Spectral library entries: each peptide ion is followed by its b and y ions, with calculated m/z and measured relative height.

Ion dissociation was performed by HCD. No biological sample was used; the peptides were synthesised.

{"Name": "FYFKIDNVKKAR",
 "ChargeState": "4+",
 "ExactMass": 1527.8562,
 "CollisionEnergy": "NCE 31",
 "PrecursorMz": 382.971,
 "mz_array": [175.119, 187.629, 246.156, 251.677, 301.211, 311.139, 357.893, 358.232, 374.251, 406.915, 415.746, 461.270, 472.288, 502.346, 536.335, 609.870, 715.457, 830.484, 943.568],
 "intensity_array": [140, 10, 150, 50, 50, 110, 110, 240, 410, 310, 400, 350, 910, 360, 1000, 300, 110, 190, 120],
 "ion": ["y1", "y3^2", "y2", "y4^2", "y5^2", "b2", "y9^3", "y6^2", "y3", "y10^3", "y7^2", "y11^3", "y8^2", "y4", "y9^2", "y10^2", "y6", "y7", "y8"]}

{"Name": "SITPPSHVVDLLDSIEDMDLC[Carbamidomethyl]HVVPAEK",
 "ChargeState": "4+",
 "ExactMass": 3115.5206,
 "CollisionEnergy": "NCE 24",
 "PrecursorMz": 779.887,
 "mz_array": [147.113, 201.123, 302.171, 444.245, 459.756, 517.269, 526.781, 543.314, 573.811, 630.353, 642.382, 649.815, 657.645, 687.867, 707.329, 731.383, 771.850, 779.441, 819.436, 828.392, 871.908, 906.775, 918.504, 929.422, 939.126, 939.472, 972.809, 985.964, 1042.506, 1052.556, 1100.019, 1146.615, 1149.553, 1167.583, 1238.080, 1259.699, 1298.623, 1359.659, 1374.726],
 "intensity_array": [50, 430, 210, 250, 20, 20, 20, 50, 110, 50, 10, 40, 20, 20, 120, 60, 510, 40, 20, 130, 190, 60, 30, 460, 520, 1000, 550, 110, 20, 20, 40, 80, 50, 20, 40, 20, 20, 30, 20],
 "ion": ["y1", "b2", "b3", "y4", "b9^2", "b10^2", "y9^2", "y5", "b11^2", "b12^2", "y6", "y11^2", "y17^3", "b13^2", "y12^2", "b14^2", "y13^2", "y7", "b8", "y14^2", "y15^2", "y24^3", "b9", "y16^2", "y25^3", "y8", "y26^3", "y17^2", "y18^2", "y9", "y19^2", "b11", "y20^2", "y10", "b22^2", "b12", "y11", "y24^2", "b13"]}

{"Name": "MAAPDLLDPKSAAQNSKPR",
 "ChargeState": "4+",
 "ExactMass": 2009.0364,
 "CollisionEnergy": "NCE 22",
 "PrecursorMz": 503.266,
 "mz_array": [203.085, 274.122, 395.223, 479.757, 508.955, 547.297, 579.648, 592.331, 603.327, 627.006, 649.844, 706.386, 762.928, 820.442, 827.397, 868.968],
 "intensity_array": [170, 120, 260, 20, 30, 30, 1000, 90, 650, 230, 30, 40, 20, 30, 20, 30],
 "ion": ["b2", "b3", "y11^3", "y9^2", "y14^3", "y15^3", "y16^3", "y11^2", "y17^3", "y18^3", "y12^2", "y13^2", "y14^2", "y15^2", "b8", "y16^2"]}

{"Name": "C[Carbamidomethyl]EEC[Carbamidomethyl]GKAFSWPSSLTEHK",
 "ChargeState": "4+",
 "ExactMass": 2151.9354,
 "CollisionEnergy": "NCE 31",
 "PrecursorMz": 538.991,
 "mz_array": [147.113, 207.111, 284.172, 290.081, 314.177, 357.693, 413.214, 418.157, 419.123, 449.735, 491.691, 514.262, 542.775, 579.154, 627.346, 628.247, 695.344, 714.378, 801.410, 835.307, 867.917, 898.463, 982.376, 1069.408],
 "intensity_array": [420, 50, 430, 370, 90, 110, 130, 80, 150, 1000, 70, 650, 80, 70, 340, 230, 110, 770, 730, 60, 40, 580, 80, 230],
 "ion": ["y1", "y3^2", "y2", "b2", "y5^2", "y6^2", "y3", "b7^2", "b3", "y8^2", "b8^2", "y4", "y9^2", "b4", "y5", "b10^2", "y12^2", "y6", "y7", "b7", "y15^2", "y8", "b8", "b9"]}

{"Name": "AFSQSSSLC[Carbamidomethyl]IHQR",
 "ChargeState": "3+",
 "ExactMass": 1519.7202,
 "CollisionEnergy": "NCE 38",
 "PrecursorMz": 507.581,
 "mz_array": [175.119, 219.113, 220.622, 277.164, 303.178, 306.145, 357.179, 413.721, 440.236, 457.237, 500.753, 544.269, 553.320, 608.299, 651.815, 713.351, 826.435, 913.467, 1000.499, 1087.531],
 "intensity_array": [360, 490, 90, 40, 570, 70, 270, 170, 1000, 210, 160, 210, 510, 20, 40, 840, 290, 320, 270, 510],
 "ion": ["y1", "b2", "y3^2", "y4^2", "y2", "b3", "y5^2", "y6^2", "y3", "y7^2", "y8^2", "y9^2", "y4", "y10^2", "y11^2", "y5", "y6", "y7", "y8", "y9"]}

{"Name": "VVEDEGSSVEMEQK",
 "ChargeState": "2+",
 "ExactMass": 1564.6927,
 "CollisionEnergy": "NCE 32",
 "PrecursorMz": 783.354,
 "mz_array": [147.113, 199.144, 275.171, 328.187, 404.214, 443.214, 535.254, 572.256, 664.297, 763.365, 850.398, 937.430, 994.451, 1123.494, 1238.521, 1367.563, 1466.631],
 "intensity_array": [160, 1000, 240, 130, 200, 130, 520, 60, 550, 240, 420, 300, 770, 380, 590, 760, 60],
 "ion": ["y1", "b2", "y2", "b3", "y3", "b4", "y4", "b5", "y5", "y6", "y7", "y8", "y9", "y10", "y11", "y12", "y13"]}

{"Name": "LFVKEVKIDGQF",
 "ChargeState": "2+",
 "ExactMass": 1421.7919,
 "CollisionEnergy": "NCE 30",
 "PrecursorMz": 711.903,
 "mz_array": [166.086, 261.160, 294.145, 351.166, 360.228, 466.193, 488.323, 532.293, 536.824, 565.334, 579.277, 581.827, 617.366, 629.364, 655.361, 707.372, 716.434, 806.441, 844.529, 935.483, 957.613, 1063.578, 1072.640, 1129.662, 1162.647, 1257.720],
 "intensity_array": [170, 1000, 60, 40, 140, 30, 50, 200, 60, 10, 40, 240, 160, 90, 180, 190, 170, 140, 30, 270, 70, 290, 60, 30, 170, 20],
 "ion": ["y1", "b2", "y2", "y3", "b3", "y4", "b4", "y9^2", "b9^2", "b10^2", "y5", "y10^2", "b5", "b11^2", "y11^2", "y6", "b6", "y7", "b7", "y8", "b8", "y9", "b9", "b10", "y10", "b11"]}

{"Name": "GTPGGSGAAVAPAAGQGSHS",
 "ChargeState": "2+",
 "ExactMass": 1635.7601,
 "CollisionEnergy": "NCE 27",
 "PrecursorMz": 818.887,
 "mz_array": [243.109, 313.151, 330.141, 370.172, 387.162, 457.204, 572.242, 585.263, 643.279, 656.300, 714.317, 739.853, 755.368, 790.377, 811.369, 826.405, 882.406, 981.475, 1052.512, 1123.549, 1180.571, 1267.603, 1381.646],
 "intensity_array": [30, 10, 10, 20, 40, 20, 60, 30, 40, 40, 20, 1000, 60, 20, 370, 50, 260, 100, 80, 20, 40, 20, 10],
 "ion": ["y2", "b4", "y3", "b5", "y4", "b6", "y6", "b8", "y7", "b9", "y8", "y18^2", "b10", "y19^2", "y9", "b11", "y10", "y11", "y12", "y13", "y14", "y15", "y17"]}

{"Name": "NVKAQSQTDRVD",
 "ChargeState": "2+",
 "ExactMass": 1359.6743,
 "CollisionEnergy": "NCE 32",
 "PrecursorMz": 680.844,
 "mz_array": [214.119, 342.214, 389.214, 413.251, 504.241, 541.309, 564.791, 574.289, 605.289, 614.326, 623.823, 628.341, 733.348, 820.380, 948.438, 972.474, 1019.475, 1147.570],
 "intensity_array": [210, 50, 150, 200, 40, 70, 100, 1000, 100, 100, 120, 20, 80, 330, 370, 20, 910, 370],
 "ion": ["b2", "b3", "y3", "b4", "y4", "b5", "b10^2", "y10^2", "y5", "b11^2", "y11^2", "b6", "y6", "y7", "y8", "b9", "y9", "y10"]}

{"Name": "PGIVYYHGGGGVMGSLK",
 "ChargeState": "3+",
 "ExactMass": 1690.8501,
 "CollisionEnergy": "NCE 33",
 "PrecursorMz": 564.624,
 "mz_array": [147.113, 155.081, 260.197, 268.166, 347.229, 367.234, 404.250, 415.713, 444.224, 500.256, 529.756, 530.297, 535.291, 579.291, 581.787, 663.319, 691.381, 693.361, 712.853, 748.402, 769.395, 797.906, 805.424, 862.445, 999.504, 1058.505, 1162.567, 1325.631],
 "intensity_array": [650, 700, 260, 430, 240, 100, 170, 90, 20, 750, 90, 140, 210, 90, 180, 240, 30, 110, 300, 120, 140, 340, 240, 1000, 420, 40, 140, 30],
 "ion": ["y1", "b2", "y2", "b3", "y3", "b4", "y4", "b7^2", "b8^2", "y11^2", "b11^2", "b5", "y5", "b12^2", "y12^2", "y13^2", "y7", "b6", "y14^2", "y8", "y15^2", "y16^2", "y9", "y10", "y11", "b11", "y12", "y13"]}

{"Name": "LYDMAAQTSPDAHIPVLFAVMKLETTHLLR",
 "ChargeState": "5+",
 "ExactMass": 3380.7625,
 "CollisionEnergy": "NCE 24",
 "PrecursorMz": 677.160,
 "mz_array": [175.119, 269.677, 277.155, 288.203, 370.724, 392.182, 401.287, 471.275, 491.788, 520.297, 523.222, 538.346, 555.835, 594.259, 621.355, 623.366, 665.296, 670.890, 706.408, 730.426, 757.851, 779.942, 793.355, 801.119, 830.130, 836.484, 855.911, 863.812, 869.484, 906.498, 930.177, 934.545, 953.857, 982.568, 991.087, 1201.175],
 "intensity_array": [29, 43, 725, 14, 29, 812, 43, 29, 43, 72, 101, 29, 58, 261, 145, 493, 145, 116, 87, 130, 43, 116, 72, 652, 478, 101, 29, 1000, 43, 333, 464, 565, 391, 43, 29, 29],
 "ion": ["y1", "y4^2", "b2", "y2", "y6^2", "b3", "y3", "y12^3", "y8^2", "y13^3", "b4", "y4", "y9^2", "b5", "y10^2", "y16^3", "b6", "y11^2", "y12^2", "y19^3", "b14^2", "y13^2", "b7", "y21^3", "y22^3", "y14^2", "b16^2", "y23^3", "y7", "y24^3", "y25^3", "y16^2", "y26^3", "y8", "y17^2", "y21^2"]}